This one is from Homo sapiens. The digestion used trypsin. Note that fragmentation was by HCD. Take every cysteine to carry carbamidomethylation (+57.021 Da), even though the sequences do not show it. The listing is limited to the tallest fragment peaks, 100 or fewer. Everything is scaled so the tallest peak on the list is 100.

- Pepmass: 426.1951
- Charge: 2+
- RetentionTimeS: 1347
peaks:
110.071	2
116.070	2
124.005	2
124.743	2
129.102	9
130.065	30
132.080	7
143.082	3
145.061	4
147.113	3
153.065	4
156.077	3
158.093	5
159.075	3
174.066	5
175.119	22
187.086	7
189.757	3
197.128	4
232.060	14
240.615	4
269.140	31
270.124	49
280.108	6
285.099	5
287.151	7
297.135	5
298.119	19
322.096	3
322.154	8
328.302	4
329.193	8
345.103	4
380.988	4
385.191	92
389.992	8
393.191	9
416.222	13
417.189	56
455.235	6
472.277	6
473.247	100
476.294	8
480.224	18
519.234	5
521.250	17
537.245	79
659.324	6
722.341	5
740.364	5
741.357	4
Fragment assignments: {"175.119": "y1", "322.154": "y2", "393.191": "y3", "480.224": "y4", "240.615": "y4++", "537.245": "y5", "158.093": "y1-NH3", "329.193": "y3-CH4SO", "473.247": "y5-CH4SO", "519.234": "y5-H2O", "659.324": "y6-CH4SO", "297.135": "b2-H2O", "298.119": "b2-NH3", "287.151": "a2", "417.189": "precursor-H2O++"}
Top candidate: QWGSAM[Oxidation]R
Estimated confidence: 99%
Competing matches: n/a
Formula: C35H54N12O11S
Mass error: +0.1 ppm
Intensity explained: 48%
Cleavages seen: 5 of 6
Protein match: Peroxisomal leader peptide-processing protease (TYSND1, Q2T9J0)
Residues: 4-10